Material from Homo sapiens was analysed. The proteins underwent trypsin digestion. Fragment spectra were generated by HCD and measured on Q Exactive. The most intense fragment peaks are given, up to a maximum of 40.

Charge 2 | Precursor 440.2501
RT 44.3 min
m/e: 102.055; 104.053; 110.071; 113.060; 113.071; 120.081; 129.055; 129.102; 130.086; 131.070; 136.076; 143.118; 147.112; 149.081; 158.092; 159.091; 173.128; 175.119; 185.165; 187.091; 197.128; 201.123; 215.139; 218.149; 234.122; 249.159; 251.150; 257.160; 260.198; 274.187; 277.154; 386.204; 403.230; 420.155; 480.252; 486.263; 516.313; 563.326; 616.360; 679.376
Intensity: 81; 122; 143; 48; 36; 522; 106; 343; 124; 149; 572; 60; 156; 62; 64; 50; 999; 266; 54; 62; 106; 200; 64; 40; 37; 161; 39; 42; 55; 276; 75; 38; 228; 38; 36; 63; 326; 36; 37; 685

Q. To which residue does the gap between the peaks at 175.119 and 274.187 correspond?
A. Observed difference: 99.068. Matching residue: valine (V). Residue mass: 99.068.

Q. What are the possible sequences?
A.
1. SLYIEVR - 0.99

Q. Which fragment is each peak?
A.
175.119	y1
274.187	y2
403.230	y3
516.313	y4
679.376	y5
201.123	b2
158.092	y1-NH3
257.160	y2-NH3
386.204	y3-NH3
173.128	a2
249.159	internal LY-CO
277.154	internal LY
102.055	E immonium
136.076	Y immonium

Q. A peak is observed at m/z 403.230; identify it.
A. Assignment for m/z 403.230: y3, i.e. the last 3 residues (EVR), charge 1+.

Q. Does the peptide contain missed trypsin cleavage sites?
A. None present.

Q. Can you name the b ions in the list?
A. b2.